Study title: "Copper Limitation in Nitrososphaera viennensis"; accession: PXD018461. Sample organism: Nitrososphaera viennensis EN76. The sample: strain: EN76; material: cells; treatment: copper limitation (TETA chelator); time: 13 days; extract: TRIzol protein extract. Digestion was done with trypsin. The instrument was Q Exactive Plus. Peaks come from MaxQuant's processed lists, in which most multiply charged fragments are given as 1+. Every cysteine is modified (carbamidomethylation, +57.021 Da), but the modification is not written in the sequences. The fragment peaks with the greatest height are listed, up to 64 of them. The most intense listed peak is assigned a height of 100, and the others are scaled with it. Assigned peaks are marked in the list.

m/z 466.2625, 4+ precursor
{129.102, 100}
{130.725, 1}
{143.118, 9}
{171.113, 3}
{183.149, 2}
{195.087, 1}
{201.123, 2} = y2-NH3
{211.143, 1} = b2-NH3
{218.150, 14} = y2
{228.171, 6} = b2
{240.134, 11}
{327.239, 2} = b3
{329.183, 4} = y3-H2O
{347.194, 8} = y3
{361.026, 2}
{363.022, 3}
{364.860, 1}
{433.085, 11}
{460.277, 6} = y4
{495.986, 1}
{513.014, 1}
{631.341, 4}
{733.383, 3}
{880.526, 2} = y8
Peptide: VKVAGFDQHHGLLLEKA
ID confidence: very likely
Runners-up: none in contention
PTMs: none
Calculated mass: 1861.0210 Da
Mass error: -0.1 ppm
Intensity explained: 23%
Cleavages seen: 6 of 16
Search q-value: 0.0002
Measured neutral mass: 1861.021 Da